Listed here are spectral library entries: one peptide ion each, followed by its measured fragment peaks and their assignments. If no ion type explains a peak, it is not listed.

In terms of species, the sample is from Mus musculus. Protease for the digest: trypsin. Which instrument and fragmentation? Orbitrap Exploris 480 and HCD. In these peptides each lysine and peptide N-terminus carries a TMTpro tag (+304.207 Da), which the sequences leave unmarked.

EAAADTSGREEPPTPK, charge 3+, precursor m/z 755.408
[305.214, 25%] (whole tag); [406.261, 7%] (a1); [422.268, 17%] (y5^2)
[434.257, 33%] (b1); [451.320, 22%] (y1); [505.295, 18%] (b2)
[548.374, 100%] (y2); [576.332, 17%] (b3); [582.305, 8%] (b9^2)
[646.826, 7%] (b10^2); [647.370, 14%] (b4); [649.422, 15%] (y3)
[711.346, 50%] (b11^2); [746.476, 18%] (y4); [751.912, 51%] (y11^2)
[759.874, 8%] (b12^2); [762.397, 60%] (b5); [843.528, 72%] (y5)
[863.446, 7%] (b6); [915.982, 10%] (y15^2); [1421.683, 16%] (b11)
Confidence: 99%

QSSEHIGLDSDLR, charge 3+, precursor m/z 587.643
[102.056, 4%] (Imm-E); [110.072, 100%] (Imm-H); [112.087, 3%] (Imm-R-NH3)
[158.093, 6%] (y1-NH3); [171.113, 2%] (int IG); [175.119, 30%] (y1)
[203.067, 2%] (int DS); [223.156, 6%] (int HI-CO); [249.098, 3%] (int EH-H2O)
[251.151, 3%] (int HI); [267.109, 4%] (int EH); [271.177, 7%] (y2-NH3)
[286.140, 2%] (int GLD); [288.203, 78%] (y2); [305.214, 6%] (whole tag)
[318.093, 3%] (int DSD); [428.218, 4%] (b5-H2O^2); [431.178, 2%] (int LDSD)
[433.273, 9%] (b1); [437.224, 23%] (b5^2); [441.174, 2%] (int SSEH)
[490.263, 15%] (y4); [502.296, 2%] (b2-H2O); [520.306, 7%] (b2)
[522.277, 3%] (b7^2); [579.344, 2%] (a3); [589.328, 5%] (b3-H2O)
[605.290, 5%] (y5); [607.338, 12%] (b3); [708.387, 15%] (a4)
[718.372, 10%] (y6); [736.382, 59%] (b4); [758.368, 3%] (y7-NH3)
[775.396, 39%] (y7); [845.445, 2%] (a5); [873.441, 4%] (b5)
[888.480, 17%] (y8); [1025.538, 3%] (y9); [1328.646, 2%] (y12)
Confidence: 99%

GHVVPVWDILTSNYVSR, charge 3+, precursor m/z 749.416
[110.072, 100%] (Imm-H); [112.087, 8%] (Imm-R-NH3); [136.076, 30%] (Imm-Y)
[159.092, 31%] (Imm-W); [169.134, 46%] (int VP-CO); [175.119, 48%] (y1)
[197.129, 28%] (int VP); [250.151, 25%] (b2^2); [299.686, 22%] (b3^2)
[302.114, 10%] (int WD); [305.214, 66%] (whole tag); [349.221, 15%] (b4^2)
[362.235, 11%] (b1); [471.301, 15%] (a2); [498.236, 34%] (int PVWD)
[499.296, 85%] (b2); [570.371, 17%] (a3); [597.836, 8%] (b8^2)
[598.366, 58%] (b3); [669.440, 8%] (a4); [697.435, 57%] (b4)
[725.358, 14%] (y6); [826.407, 39%] (y7); [939.493, 34%] (y8)
[1052.576, 32%] (y9); [1167.601, 26%] (y10); [1353.684, 32%] (y11)
[1549.806, 12%] (y13)
Confidence: 99%

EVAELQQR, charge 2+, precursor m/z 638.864
[101.071, 15%] (Imm-Q); [102.055, 8%] (Imm-E); [112.087, 11%] (Imm-R-NH3)
[158.093, 29%] (y1-NH3); [175.119, 98%] (y1); [286.151, 32%] (y2-NH3)
[300.156, 16%] (int VAE); [303.178, 20%] (y2); [305.215, 10%] (whole tag)
[314.171, 7%] (int AEL); [370.209, 6%] (int LQQ); [406.261, 11%] (a1)
[414.210, 12%] (y3-NH3); [431.237, 9%] (y3); [434.257, 47%] (b1)
[527.295, 9%] (y4-NH3); [533.326, 31%] (b2); [544.321, 91%] (y4)
[604.364, 39%] (b3); [673.363, 7%] (y5); [705.411, 13%] (a4)
[733.407, 100%] (b4); [744.401, 24%] (y6); [843.470, 65%] (y7)
[846.492, 25%] (b5); [974.550, 10%] (b6)
Confidence: 99%

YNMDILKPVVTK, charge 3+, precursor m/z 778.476
[136.076, 8%] (Imm-Y); [169.134, 5%] (int PV-CO); [197.129, 6%] (int PV)
[305.214, 55%] (whole tag); [440.283, 13%] (a1); [451.321, 50%] (y1)
[468.278, 24%] (b1); [546.395, 7%] (int LK); [552.369, 42%] (y2)
[582.323, 16%] (b2); [629.431, 5%] (int KPV); [640.435, 10%] (y6^2)
[651.438, 30%] (y3); [659.479, 6%] (int ILK); [685.369, 6%] (a3)
[696.978, 5%] (y7^2); [713.363, 10%] (b3); [743.935, 49%] (b7^2)
[750.507, 8%] (y4); [753.518, 4%] (y8^2); [828.391, 81%] (b4)
[829.549, 5%] (y5-H2O); [841.995, 11%] (b9^2); [847.560, 100%] (y5)
[891.530, 5%] (b10^2); [913.482, 5%] (a5); [941.475, 37%] (b5)
[1054.560, 34%] (b6); [1486.861, 6%] (b7)
Confidence: 99%